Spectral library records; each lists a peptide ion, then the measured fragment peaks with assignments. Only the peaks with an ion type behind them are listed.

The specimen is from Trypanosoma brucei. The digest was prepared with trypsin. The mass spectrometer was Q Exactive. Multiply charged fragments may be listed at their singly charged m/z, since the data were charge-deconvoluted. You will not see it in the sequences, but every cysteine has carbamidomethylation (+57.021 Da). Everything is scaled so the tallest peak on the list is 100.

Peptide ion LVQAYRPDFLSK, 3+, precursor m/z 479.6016
  101.072 = 15.7 [imm. Q]
  101.108 = 3.7 [imm. K]
  120.081 = 29.1 [imm. F]
  129.103 = 53.0 [y1-H2O]
  130.087 = 27.3 [y1-NH3]
  136.076 = 17.5 [imm. Y]
  147.113 = 45.0 [y1]
  185.165 = 100.0 [a2]
  213.160 = 17.7 [b2]
  216.135 = 13.8 [y2-H2O]
  234.145 = 51.6 [y2]
  347.229 = 6.7 [y3]
  494.299 = 14.3 [y4]
  603.818 = 15.6 [y10-H2O 2+]
  662.363 = 15.5 [y11 2+]
  706.379 = 6.6 [y6]
  1025.539 = 15.2 [y8]
  1090.561 = 4.7 [b9]
  1096.582 = 32.7 [y9]
  1207.617 = 54.4 [y10-NH3]
  1224.639 = 76.9 [y10]
Conf.: 99%